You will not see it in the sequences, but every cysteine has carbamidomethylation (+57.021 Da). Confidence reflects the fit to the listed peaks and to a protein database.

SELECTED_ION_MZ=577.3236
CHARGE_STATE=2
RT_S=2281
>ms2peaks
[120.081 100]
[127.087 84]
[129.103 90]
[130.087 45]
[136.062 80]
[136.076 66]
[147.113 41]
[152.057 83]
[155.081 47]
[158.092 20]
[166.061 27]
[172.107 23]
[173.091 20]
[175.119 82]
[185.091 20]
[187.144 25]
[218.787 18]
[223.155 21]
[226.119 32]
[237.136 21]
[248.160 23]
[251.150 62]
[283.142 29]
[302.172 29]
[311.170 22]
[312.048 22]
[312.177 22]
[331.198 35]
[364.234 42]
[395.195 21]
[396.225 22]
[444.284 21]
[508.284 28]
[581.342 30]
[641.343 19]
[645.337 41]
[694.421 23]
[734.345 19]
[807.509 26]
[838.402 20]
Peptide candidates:
- GPQLLHIM[Oxidation]TK [99%]
Elemental formula: C51H88N14O14S
Monoisotopic mass: 1152.6325 Da
Backbone bonds with an ion: 8 of 9
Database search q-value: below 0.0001
Protein: 1-deoxy-D-xylulose-5-phosphate synthase (dxs, B4EU31)
Position in protein: 274-283
Taxon: Proteus mirabilis
Precursor neutral mass: 1152.633 Da
Assigned peaks: 147.113 -> y1, 248.160 -> y2, 395.195 -> y3, 508.284 -> y4, 645.337 -> y5, 155.081 -> b2, 283.142 -> b3, 396.225 -> b4, 129.103 -> y1-H2O, 130.087 -> y1-NH3, 331.198 -> y3-CH4SO, 444.284 -> y4-CH4SO, 581.342 -> y5-CH4SO, 694.421 -> y6-CH4SO, 807.509 -> y7-CH4SO, 127.087 -> a2, 364.234 -> int LLH

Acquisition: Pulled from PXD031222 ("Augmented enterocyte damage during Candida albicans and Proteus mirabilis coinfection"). Species listed for the study: Candida albicans and Proteus mirabilis HI4320. Sample details: strain: HI4320; medium: KBM cell culture medium; treatment: none (unconditioned medium); time: 5 h. The peptides result from digestion with trypsin. The instrument was Q Exactive HF.